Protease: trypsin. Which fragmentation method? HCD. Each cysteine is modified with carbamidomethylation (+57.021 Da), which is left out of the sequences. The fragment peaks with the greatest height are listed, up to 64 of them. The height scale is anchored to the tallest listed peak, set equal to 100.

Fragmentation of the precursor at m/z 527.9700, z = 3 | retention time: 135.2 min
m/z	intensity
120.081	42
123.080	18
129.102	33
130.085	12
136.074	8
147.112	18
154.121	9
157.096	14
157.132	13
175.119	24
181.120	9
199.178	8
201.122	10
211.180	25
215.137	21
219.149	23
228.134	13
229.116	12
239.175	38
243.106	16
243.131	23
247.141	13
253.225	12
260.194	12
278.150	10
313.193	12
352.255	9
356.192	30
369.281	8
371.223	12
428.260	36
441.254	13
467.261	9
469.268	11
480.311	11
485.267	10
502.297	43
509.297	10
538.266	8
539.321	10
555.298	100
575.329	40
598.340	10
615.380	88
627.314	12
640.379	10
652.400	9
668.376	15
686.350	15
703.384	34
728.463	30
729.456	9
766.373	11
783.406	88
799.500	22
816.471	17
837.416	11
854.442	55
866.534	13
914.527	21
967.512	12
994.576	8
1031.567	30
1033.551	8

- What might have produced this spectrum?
  [Carbamyl]-LRQNLDALLNQLK
Reliability: 0.99

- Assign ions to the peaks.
  129.102: a(1), 130.085: y(1)-NH3, 147.112: y(1), 157.096: b(1), 201.122: internal-LD-CO, 228.134: internal-NL, 229.116: internal-LD, 243.106: internal-QN, 260.194: y(2), 278.150: b(4) 2+, 313.193: b(2), 356.192: internal-QNL, 371.223: y(3)-NH3, 441.254: b(3), 485.267: y(4)-NH3, 502.297: y(4), 538.266: b(4)-NH3, 555.298: b(4), 615.380: y(5), 668.376: b(5), 728.463: y(6), 766.373: b(6)-NH3, 783.406: b(6), 799.500: y(7), 837.416: b(7)-NH3, 854.442: b(7), 914.527: y(8)

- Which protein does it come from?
  Cytoplasmic dynein 1 heavy chain 1 (DYNC1H1, Q14204), residues 1359 to 1371.

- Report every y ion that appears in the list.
  y1, y2, y4, y5, y6, y7 and y8.

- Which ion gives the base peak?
  You are looking at b(4) at m/z 555.298, which corresponds to the first 4 residues (LRQN), charge 1+.